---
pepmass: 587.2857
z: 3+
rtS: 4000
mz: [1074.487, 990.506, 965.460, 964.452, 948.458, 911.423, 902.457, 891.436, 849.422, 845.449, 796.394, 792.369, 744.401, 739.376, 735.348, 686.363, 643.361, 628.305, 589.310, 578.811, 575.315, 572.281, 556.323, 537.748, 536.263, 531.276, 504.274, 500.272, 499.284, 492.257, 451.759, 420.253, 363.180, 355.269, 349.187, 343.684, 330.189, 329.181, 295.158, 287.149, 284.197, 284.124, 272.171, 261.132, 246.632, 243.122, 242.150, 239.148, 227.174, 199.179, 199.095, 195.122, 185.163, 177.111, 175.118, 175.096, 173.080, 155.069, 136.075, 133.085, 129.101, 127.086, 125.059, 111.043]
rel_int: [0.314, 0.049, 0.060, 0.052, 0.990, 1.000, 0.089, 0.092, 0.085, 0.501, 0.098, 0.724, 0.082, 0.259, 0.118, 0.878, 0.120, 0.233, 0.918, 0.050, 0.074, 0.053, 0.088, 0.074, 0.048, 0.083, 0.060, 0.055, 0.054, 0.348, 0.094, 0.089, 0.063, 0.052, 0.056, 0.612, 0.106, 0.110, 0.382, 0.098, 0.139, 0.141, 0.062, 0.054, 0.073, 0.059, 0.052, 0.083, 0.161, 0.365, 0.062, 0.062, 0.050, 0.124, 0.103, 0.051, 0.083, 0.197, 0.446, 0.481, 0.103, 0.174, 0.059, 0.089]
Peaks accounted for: immonium Y (136.075); y1 (175.118); y4 2+ (246.632); internal-GEP (284.124); y5 2+ (295.158); y6 2+ (343.684); internal-PPPG (349.187); b7 2+ (363.180); y4 (492.257); b10 2+ (537.748); y5-NH3 (572.281); y5 (589.310); b6 (628.305); y6 (686.363); b8 (796.394); y7 (849.422); b9 (911.423); y8 (964.452); y8 isotope (965.460); b10 (1074.487)
What it could be: {"GDLRGEPADYPPPGYR": "99%"}
Modified residues: none; Mass error: +1.5 ppm; Matched intensity: 48%; Bonds covered: 8 of 15; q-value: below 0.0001; Protein: Cell division protein SepF (sepF, P9WGJ5); Order not shown by the fragments: G1-E6, P13-Y15
Probable co-eluting peptide: LLGVGC(cam)AETVR, charge 2, m/z 587.82; its peaks: b2 (227.174); b3 (284.197); y4 (504.274); y5 (575.315); y6 (735.348); y7 (792.369); y8 (891.436); y9 (948.458)

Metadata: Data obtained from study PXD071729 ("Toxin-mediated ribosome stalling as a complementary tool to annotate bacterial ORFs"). The sample originates from Mycobacterium tuberculosis H37Rv. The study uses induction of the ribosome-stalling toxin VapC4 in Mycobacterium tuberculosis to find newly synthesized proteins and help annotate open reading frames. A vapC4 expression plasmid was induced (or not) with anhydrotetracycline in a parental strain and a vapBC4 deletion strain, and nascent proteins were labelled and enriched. Proteins were subjected to digestion with trypsin. Tandem mass spectra were obtained on Orbitrap Eclipse.